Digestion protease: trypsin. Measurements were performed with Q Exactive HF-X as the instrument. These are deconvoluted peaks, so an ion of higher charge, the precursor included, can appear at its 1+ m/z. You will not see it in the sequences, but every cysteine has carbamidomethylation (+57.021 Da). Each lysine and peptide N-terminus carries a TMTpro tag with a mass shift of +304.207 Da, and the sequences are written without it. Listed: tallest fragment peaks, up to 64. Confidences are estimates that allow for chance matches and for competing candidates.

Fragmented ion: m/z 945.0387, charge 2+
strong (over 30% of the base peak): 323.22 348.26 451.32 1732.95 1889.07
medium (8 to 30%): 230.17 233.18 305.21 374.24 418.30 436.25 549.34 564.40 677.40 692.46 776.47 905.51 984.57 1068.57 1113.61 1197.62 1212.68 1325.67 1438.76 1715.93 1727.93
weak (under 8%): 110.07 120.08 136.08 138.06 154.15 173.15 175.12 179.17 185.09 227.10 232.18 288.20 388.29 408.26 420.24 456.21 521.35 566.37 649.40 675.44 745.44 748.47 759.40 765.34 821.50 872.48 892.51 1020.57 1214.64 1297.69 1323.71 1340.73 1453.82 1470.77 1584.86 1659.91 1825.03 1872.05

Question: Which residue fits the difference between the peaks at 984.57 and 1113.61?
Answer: Gap 129.04: glutamate (E), residue mass 129.04.

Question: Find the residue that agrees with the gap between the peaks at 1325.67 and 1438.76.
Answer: The separation is 113.09, consistent with leucine or isoleucine (L/I) at residue mass 113.08.

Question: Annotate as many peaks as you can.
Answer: {"immonium Y": 136.08, "intact tag": 305.21, "a1": 408.26, "b1": 436.25, "y1": 451.32, "a2": 521.35, "b2": 549.34, "y2": 564.40, "a3": 649.40, "y3-NH3": 675.44, "b3": 677.40, "y3": 692.46, "a4": 748.47, "b4": 776.47, "y4": 821.50, "b5": 905.51, "y5": 984.57, "b6": 1068.57, "y6": 1113.61, "b7": 1197.62, "y7": 1212.68, "a8": 1297.69, "y8-NH3": 1323.71, "b8": 1325.67, "y8": 1340.73, "b9": 1438.76, "y9": 1453.82, "precursor": 1889.07}

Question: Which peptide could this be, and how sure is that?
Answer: MLQVEYEQLK
Match confidence: 0.99

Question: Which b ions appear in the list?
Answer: b1, b2, b3, b4, b5, b6, b7, b8 and b9.